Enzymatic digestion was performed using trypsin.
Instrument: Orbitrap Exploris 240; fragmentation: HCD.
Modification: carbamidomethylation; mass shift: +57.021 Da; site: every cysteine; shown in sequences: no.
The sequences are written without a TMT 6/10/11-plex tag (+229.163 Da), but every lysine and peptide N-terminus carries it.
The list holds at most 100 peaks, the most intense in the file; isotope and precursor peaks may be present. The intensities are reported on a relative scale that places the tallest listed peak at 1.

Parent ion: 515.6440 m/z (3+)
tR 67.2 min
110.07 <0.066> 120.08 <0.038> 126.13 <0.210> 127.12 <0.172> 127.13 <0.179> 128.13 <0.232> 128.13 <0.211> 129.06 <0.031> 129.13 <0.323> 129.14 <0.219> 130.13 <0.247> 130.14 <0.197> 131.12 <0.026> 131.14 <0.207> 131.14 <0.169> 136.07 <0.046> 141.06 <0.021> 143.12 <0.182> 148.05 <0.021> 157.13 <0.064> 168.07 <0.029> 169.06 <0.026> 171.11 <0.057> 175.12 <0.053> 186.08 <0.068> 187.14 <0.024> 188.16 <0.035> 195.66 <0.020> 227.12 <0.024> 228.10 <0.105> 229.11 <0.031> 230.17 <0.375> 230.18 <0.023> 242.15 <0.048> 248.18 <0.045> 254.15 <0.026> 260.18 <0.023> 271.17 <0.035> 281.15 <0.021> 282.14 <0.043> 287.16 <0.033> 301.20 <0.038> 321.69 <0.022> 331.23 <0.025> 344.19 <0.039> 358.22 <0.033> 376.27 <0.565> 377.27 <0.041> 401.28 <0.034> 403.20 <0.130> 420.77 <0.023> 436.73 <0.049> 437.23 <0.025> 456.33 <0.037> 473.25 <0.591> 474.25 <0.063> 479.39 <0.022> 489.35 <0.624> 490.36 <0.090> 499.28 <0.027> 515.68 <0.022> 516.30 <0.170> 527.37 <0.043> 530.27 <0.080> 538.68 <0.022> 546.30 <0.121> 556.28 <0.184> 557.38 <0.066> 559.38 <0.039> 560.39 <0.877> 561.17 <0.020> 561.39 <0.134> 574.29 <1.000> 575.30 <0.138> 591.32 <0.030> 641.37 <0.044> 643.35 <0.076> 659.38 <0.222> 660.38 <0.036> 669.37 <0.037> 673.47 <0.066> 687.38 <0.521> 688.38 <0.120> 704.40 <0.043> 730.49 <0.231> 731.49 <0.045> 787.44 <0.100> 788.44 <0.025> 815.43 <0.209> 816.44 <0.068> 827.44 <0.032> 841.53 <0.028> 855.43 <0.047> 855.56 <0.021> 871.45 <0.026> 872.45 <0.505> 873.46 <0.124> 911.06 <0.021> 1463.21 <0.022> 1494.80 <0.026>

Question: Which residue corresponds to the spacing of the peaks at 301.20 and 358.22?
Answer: The gap comes to 57.02. The residue that fits is glycine (G), residue mass 57.02.

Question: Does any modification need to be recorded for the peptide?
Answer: Negative.

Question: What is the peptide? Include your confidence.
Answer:
1. AGDTLQGIALK | 99%

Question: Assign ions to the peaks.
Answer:
126.13	tag reporter
127.12	tag reporter
127.13	tag reporter
128.13	tag reporter
128.13	tag reporter
129.13	tag reporter
129.14	tag reporter
130.13	tag reporter
130.14	tag reporter
131.14	tag reporter
131.14	tag reporter
143.12	int GI-CO
171.11	int GI
186.08	int QG
230.17	tag ion
242.15	int LQ
301.20	b1
358.22	b2
376.27	y1
377.27	y1 M+1
473.25	b3
474.25	b3 M+1
489.35	y2
490.36	y2 M+1
546.30	a4
556.28	b4-H2O
560.39	y3
561.39	y3 M+1
574.29	b4
575.30	b4 M+1
659.38	a5
660.38	a5 M+1
669.37	b5-H2O
673.47	y4
687.38	b5
688.38	b5 M+1
730.49	y5
731.49	y5 M+1
787.44	a6
788.44	a6 M+1
815.43	b6
816.44	b6 M+1
841.53	y6-NH3
855.43	b7-NH3
872.45	b7
873.46	b7 M+1

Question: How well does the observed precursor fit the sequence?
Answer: The calculated m/z is 515.6519, so the error is -15.4 ppm.

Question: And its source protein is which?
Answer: LysM and putative peptidoglycan-binding domain-containing protein 2 (Lysmd2, Q9D7V2), residues 77 to 87.

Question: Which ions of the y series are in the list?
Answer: y1, y2, y3, y4 and y5.

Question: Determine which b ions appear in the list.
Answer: b1, b2, b3, b4, b5, b6 and b7.